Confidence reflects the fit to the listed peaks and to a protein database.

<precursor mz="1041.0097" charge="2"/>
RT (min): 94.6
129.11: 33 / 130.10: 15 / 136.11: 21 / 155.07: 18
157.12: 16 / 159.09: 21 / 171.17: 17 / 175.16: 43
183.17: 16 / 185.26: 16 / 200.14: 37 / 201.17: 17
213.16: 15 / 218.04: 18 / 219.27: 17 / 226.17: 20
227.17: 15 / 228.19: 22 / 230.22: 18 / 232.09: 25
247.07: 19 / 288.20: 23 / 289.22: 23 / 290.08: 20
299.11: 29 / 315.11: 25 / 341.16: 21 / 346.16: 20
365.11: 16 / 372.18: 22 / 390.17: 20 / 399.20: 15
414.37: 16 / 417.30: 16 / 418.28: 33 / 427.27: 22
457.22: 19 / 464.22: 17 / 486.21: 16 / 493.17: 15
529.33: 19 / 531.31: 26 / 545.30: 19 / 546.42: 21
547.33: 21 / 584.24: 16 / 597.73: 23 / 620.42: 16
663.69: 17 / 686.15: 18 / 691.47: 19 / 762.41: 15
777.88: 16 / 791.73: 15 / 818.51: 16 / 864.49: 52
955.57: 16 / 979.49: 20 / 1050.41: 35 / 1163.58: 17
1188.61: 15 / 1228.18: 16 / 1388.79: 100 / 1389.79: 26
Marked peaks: 175.16 [y1], 418.28 [y4], 531.31 [y5], 864.49 [y8], 979.49 [y9], 1050.41 [y10], 1163.58 [y11], 1388.79 [y14], 247.07 [b2], 464.22 [b4], 157.12 [y1-H2O], 762.41 [a7], 1389.79 [y14 13C]
Peptide call: VFGC(+57.02)QTPGALADSFVIGADR
Certainty: 99%
PTMs: carbamidomethylation on C4
Theoretical neutral mass: 2080.0048 Da
Intensity explained: 30%
Bond coverage: 10 of 19
Neutral mass: 2080.005 Da

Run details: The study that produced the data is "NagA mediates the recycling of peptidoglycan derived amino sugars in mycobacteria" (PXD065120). Organism of origin: Mycolicibacterium smegmatis. Experimental condition: material: whole cells; medium: Middlebrook 7H9; time: mid-exponential phase (OD600 0.8); genotype: wild type. The proteins were cleaved with trypsin. The peptides were measured on Orbitrap Fusion. Expect fragment mass errors of up to 0.5 m/z.